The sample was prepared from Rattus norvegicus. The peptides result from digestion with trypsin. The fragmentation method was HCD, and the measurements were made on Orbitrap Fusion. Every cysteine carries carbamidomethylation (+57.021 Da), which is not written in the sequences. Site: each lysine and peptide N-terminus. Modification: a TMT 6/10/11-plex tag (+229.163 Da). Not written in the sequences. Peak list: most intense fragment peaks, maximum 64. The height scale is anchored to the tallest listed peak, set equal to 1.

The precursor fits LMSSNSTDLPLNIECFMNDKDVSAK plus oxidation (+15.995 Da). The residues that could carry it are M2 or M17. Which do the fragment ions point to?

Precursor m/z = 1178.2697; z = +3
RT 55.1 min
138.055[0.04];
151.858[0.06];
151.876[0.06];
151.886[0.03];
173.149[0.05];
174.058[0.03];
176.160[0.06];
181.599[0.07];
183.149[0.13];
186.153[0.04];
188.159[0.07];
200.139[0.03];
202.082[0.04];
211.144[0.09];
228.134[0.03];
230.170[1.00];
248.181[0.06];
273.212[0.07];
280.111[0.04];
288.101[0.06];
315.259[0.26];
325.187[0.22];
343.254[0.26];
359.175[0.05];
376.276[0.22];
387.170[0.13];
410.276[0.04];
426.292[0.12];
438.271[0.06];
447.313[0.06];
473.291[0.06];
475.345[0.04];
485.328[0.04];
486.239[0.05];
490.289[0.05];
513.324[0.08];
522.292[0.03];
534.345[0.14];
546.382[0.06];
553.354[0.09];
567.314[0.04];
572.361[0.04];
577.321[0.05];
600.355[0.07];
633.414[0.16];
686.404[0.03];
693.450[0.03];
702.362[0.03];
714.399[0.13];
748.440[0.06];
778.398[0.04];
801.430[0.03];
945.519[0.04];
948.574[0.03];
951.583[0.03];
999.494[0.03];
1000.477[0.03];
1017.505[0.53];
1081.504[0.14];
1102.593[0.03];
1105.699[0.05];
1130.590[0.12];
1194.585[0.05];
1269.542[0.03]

The ion evidence from b2 at 490.289, b8 at 1081.504 and b9 at 1194.585 matches a modified M2 and not a modification on M17. M2 is the site: LM[Oxidation]SSNSTDLPLNIECFMNDKDVSAK.

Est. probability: 99%
Fragment annotation:
y1 376.276
y2 447.313
y3 534.345
y4 633.414
y5 748.440
y6 1105.699
y6 2+ 553.354
b1 343.254
b2 490.289
b3 577.321
b5 778.398
b8 1081.504
b9 1194.585
b2-CH4SO 426.292
b3-CH4SO 513.324
b4-CH4SO 600.355
b5-CH4SO 714.399
b6-CH4SO 801.430
b8-CH4SO 1017.505
b9-CH4SO 1130.590
a1 315.259
int PLN 325.187
int LPLN 438.271
int PLNIE 567.314
int KDV 572.361
int NDKD 702.362
intact tag 230.170